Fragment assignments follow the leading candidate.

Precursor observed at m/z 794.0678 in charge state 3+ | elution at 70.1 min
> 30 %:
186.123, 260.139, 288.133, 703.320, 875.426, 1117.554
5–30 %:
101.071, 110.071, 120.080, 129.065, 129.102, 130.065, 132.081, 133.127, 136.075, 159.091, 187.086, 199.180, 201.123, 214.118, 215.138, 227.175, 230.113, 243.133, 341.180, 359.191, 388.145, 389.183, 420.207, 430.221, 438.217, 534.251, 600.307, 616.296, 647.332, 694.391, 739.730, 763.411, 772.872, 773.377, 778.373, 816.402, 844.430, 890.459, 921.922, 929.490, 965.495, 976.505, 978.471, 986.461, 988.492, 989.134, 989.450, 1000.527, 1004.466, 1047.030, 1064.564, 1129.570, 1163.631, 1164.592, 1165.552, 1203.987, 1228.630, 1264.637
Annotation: 420.207 y4; 534.251 y5 +N; 647.332 y6 +L; 778.373 y7 +M; 875.426 y8 +P; 438.217 y8++; 1004.466 y9 +E; 1117.554 y10 +L; 1047.030 y18++; 288.133 b2 +TW; 389.183 b3 +T; 129.102 y1-H2O; 986.461 y9-H2O; 260.139 a2; 388.145 internal NGTD; 101.071 imm Q; 136.075 imm Y; 159.091 imm W
Best match: TWTQVYKEQVLEPMLNGTDK (prob. 0.90)
Formula: C106H166N26O34S; Precursor error: +1.5 ppm; Explained intensity: 40%; Bond coverage: 9 of 19; Measured neutral mass: 2379.182 Da; Stretches of unproven order: T1-W2, Q4-V10, G17-K20

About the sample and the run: The sample derives from Homo sapiens. The sample was digested using trypsin. Ions fragmented via HCD.